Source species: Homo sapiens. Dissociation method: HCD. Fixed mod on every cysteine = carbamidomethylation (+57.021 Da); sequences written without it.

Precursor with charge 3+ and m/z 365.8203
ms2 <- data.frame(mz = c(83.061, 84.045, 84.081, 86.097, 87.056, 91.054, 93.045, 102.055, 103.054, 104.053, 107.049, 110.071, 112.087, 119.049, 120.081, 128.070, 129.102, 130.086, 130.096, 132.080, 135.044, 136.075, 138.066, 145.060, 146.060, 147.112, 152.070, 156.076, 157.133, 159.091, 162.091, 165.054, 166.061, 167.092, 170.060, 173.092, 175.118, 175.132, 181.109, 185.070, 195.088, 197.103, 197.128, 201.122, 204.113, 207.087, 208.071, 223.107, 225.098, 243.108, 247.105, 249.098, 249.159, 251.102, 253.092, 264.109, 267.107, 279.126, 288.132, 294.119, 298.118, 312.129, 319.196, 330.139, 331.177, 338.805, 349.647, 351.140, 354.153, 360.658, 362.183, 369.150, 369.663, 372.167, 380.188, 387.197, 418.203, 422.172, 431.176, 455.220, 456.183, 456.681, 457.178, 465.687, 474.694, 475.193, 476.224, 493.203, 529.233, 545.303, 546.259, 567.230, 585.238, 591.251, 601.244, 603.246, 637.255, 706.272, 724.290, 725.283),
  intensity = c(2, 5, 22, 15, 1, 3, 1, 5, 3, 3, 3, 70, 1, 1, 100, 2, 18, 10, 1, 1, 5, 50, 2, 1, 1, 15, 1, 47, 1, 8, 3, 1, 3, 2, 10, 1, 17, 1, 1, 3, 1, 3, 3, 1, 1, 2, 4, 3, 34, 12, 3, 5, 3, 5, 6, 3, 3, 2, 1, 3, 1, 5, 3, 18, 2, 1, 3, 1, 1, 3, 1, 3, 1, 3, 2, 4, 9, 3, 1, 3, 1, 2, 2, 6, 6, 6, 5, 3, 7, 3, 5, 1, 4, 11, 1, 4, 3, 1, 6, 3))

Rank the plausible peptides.
FSHSGSYSSH (firm, 99%)

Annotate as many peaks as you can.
[(110.071, "imm(H)"), (120.081, "imm(F)"), (136.075, "imm(Y)"), (138.066, "y1-H2O"), (145.060, "int(SG)"), (156.076, "y1"), (223.107, "int(SY-CO)"), (225.098, "y2-H2O"), (243.108, "y2"), (247.105, "y4²⁺"), (251.102, "int(SY)"), (312.129, "y3-H2O"), (330.139, "y3"), (354.153, "b3-H2O"), (369.150, "int(SHSG)"), (372.167, "b3"), (422.172, "y8-H2O²⁺"), (431.176, "y8²⁺"), (465.687, "y9-H2O²⁺"), (474.694, "y9²⁺"), (475.193, "y4-H2O"), (493.203, "y4"), (585.238, "b6-H2O"), (603.246, "b6"), (637.255, "y6"), (706.272, "y7-H2O"), (724.290, "y7")]

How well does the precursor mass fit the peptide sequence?
Calculated m/z 365.8212 implies an error of -2.4 ppm.

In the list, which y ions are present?
y1, y2, y3, y4, y6, y7, y8 and y9.

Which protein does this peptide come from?
Zinc finger E-box-binding homeobox 1 (ZEB1, P37275), residues 277 to 286 (not unique: other genes encoding it, 1).

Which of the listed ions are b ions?
b3 and b6.